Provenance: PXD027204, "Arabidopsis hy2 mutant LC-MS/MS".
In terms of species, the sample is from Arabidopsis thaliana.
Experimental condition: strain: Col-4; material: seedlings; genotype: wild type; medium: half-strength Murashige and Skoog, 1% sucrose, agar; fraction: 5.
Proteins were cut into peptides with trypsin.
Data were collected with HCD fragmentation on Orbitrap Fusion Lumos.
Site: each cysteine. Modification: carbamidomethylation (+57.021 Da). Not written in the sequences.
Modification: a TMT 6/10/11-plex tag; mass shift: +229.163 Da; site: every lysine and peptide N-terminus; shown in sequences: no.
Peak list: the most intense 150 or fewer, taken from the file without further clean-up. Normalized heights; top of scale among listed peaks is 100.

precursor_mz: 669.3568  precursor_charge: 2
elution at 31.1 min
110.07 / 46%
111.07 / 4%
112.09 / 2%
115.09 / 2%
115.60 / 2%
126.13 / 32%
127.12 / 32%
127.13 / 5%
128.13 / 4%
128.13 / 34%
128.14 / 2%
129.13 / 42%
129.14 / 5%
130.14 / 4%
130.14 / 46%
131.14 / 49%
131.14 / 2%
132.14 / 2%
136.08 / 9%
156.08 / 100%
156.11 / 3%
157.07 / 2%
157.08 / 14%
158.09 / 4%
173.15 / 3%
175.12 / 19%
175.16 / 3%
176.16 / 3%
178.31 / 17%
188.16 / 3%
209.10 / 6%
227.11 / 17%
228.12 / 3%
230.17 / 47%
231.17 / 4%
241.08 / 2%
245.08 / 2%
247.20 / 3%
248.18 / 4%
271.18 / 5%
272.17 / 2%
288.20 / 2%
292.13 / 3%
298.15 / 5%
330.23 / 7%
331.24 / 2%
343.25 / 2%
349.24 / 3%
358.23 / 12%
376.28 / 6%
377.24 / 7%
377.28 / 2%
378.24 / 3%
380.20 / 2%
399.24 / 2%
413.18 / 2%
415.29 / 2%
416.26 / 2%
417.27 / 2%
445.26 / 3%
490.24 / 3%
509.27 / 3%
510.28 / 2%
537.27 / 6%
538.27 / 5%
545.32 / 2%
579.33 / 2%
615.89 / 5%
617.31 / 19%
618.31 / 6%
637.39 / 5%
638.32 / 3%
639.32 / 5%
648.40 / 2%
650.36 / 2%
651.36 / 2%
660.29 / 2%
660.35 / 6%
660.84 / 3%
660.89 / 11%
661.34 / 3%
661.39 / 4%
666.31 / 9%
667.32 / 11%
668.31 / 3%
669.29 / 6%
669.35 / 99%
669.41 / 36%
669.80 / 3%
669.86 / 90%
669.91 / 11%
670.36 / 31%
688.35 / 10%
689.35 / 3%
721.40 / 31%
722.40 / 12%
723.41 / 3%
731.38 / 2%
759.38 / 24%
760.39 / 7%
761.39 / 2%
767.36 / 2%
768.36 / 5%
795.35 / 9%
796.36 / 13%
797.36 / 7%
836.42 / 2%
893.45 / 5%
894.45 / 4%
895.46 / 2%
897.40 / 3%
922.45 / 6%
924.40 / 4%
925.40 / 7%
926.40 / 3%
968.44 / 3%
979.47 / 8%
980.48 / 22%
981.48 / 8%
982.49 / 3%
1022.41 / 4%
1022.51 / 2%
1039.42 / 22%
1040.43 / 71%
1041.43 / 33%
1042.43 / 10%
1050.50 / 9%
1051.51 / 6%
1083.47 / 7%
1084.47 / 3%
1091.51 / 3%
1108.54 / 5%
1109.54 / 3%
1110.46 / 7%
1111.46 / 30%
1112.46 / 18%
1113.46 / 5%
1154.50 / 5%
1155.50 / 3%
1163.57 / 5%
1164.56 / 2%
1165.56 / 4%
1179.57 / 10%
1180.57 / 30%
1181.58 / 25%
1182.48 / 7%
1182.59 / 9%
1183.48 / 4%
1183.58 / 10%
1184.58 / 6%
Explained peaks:
  175.12 y1 +R
  288.20 y2 +L
  416.26 y4 +GA
  579.33 y5 +Y
  650.36 y6 +A
  721.40 y7 +A
  836.42 y8 +D
  893.45 y9 +G
  980.48 y10 +S
  358.23 b1 +Q
  445.26 b2 +S
  617.31 b4 +GD
  688.35 b5 +A
  759.38 b6 +A
  922.45 b7 +Y
  979.47 b8 +G
  1050.50 b9 +A
  158.09 y1-17
  271.18 y2-17
  399.24 y4-17
  330.23 a1
  417.27 a2
  731.38 a6
  894.45 a7
  1022.51 a9
  660.35 parent-18^2
  669.35 parent^2
  292.13 int AYG
  112.09 imm(R-17)
  136.08 imm(Y)
  230.17 whole tag
  126.13 tag reporter
  127.12 tag reporter
  127.13 tag reporter
  128.13 tag reporter
  128.13 tag reporter
  128.14 tag reporter
  129.13 tag reporter
  129.14 tag reporter
  130.14 tag reporter
  130.14 tag reporter
  131.14 tag reporter
  131.14 tag reporter
  132.14 tag reporter isotope
  231.17 whole tag isotope
  331.24 a1 isotope
  618.31 b4 isotope
  651.36 y6 isotope
  669.86 parent^2 isotope
  670.36 parent^2 2nd isotope
  689.35 b5 isotope
  722.40 y7 isotope
  723.41 y7 2nd isotope
  760.39 b6 isotope
  761.39 b6 2nd isotope
  895.46 a7 isotope
  981.48 y10 isotope
  982.49 y10 2nd isotope
  1051.51 b9 isotope
Putative peptide: QSGDAAYGALR
Estimated probability: 99%
Elemental formula: C54[13C]4H93N16[15N]O19; Calculated monoisotopic mass: 1336.6938 Da; Explained intensity: 50%; Neutral mass: 1336.699 Da
Another precursor seems to contribute: FCEEEDAAH, charge 2, m/z 668.79; its peaks: y1 156.08, y2 227.11, y3 298.15, y4 413.18, b2 537.27, b3 666.31, b4 795.35, b5 924.40, b6 1039.42, b7 1110.46